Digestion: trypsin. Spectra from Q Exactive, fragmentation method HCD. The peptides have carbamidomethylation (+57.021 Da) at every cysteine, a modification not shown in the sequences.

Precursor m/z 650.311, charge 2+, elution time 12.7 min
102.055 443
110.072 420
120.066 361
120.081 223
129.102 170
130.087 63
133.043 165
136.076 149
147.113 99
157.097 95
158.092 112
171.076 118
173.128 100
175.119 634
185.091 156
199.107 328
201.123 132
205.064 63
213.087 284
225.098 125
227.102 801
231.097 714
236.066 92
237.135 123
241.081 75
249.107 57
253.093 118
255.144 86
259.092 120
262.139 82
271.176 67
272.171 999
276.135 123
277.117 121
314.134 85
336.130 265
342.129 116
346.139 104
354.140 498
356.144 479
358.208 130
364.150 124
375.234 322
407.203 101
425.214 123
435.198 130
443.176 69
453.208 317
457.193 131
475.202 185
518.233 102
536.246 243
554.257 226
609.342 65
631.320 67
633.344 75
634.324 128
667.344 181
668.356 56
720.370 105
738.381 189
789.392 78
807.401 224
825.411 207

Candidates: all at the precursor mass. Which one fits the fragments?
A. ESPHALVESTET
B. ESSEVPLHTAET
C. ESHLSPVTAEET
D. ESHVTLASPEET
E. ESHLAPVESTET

D, which is ESHVTLASPEET.

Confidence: 0.99
Peak annotations: 102.055 a1; 110.072 immonium H; 120.066 y1; 231.097 y2-H2O; 249.107 y2; 314.134 int(SPE); 336.130 b3-H2O; 354.140 b3; 356.144 int(PEE); 425.214 a4; 435.198 b4-H2O; 443.176 int(SPEE); 453.208 b4; 457.193 y4-H2O; 475.202 y4; 536.246 b5-H2O; 554.257 b5; 667.344 b6; 720.370 b7-H2O; 738.381 b7; 807.401 b8-H2O; 825.411 b8